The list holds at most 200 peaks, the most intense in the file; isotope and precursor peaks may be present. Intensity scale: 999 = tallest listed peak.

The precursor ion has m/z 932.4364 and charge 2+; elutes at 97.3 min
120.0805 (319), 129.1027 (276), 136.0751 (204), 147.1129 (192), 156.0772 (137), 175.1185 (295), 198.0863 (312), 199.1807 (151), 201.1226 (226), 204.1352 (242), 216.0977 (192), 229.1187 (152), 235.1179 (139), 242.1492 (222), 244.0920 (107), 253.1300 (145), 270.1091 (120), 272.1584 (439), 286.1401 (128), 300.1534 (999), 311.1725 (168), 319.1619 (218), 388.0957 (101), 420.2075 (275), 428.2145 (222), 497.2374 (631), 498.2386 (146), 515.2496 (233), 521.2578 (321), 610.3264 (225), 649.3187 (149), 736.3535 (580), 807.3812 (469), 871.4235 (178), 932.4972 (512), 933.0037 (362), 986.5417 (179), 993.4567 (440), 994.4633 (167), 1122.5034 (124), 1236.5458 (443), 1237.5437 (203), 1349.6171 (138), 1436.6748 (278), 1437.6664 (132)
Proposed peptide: (+27.99)-SALQSINEWASQTTDGK (prob. 85%)
Modifications: formylation on the N-terminus
Monoisotopic mass: 1862.8646 Da
Intensity explained: 73%
Backbone bonds with an ion: 14 of 16
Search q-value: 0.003
Protein match: Serpin H1 (Serpinh1, P29457)
Protein positions: 167-183
Organism: Rattus norvegicus
Residues whose order the peaks leave open: S1-L3
Fragment matches: y1-H2O 129.1027 | y1 147.1129 | int(QS-H2O) 198.0863 | int(SI) 201.1226 | y2 204.1352 | int(QS) 216.0977 | int(LQ) 242.1492 | int(NE) 244.0920 | a3 272.1584 | b3 300.1534 | y3 319.1619 | y4 420.2075 | b4 428.2145 | y9^2+ 497.2374 | b5 515.2496 | y5 521.2578 | b6-H2O 610.3264 | y6 649.3187 | y7 736.3535 | y8 807.3812 | b8 871.4235 | y9 993.4567 | y9 13C 994.4633 | y10 1122.5034 | y11 1236.5458 | y11 13C 1237.5437 | y12 1349.6171 | y13 1436.6748 | y13 13C 1437.6664

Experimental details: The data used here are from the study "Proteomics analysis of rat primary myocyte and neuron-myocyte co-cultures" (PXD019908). Sample source (organism): Rattus norvegicus. The study asks how sympathetic neurons affect cardiomyocyte network dynamics and conduction, using neonatal rat cardiomyocyte monocultures and sympathetic stellate neuron–cardiomyocyte co-cultures. Label-free proteomics compared co-cultures with myocyte monocultures. Only the co-culture runs are in this set. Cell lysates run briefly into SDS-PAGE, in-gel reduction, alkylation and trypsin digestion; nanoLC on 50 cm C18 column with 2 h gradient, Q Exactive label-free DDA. Sample conditions: material: neonatal cardiomyocyte and sympathetic neuron co-culture cells; treatment: co-culture with sympathetic stellate neurons. Digestion: trypsin. Instrument of acquisition: Q Exactive.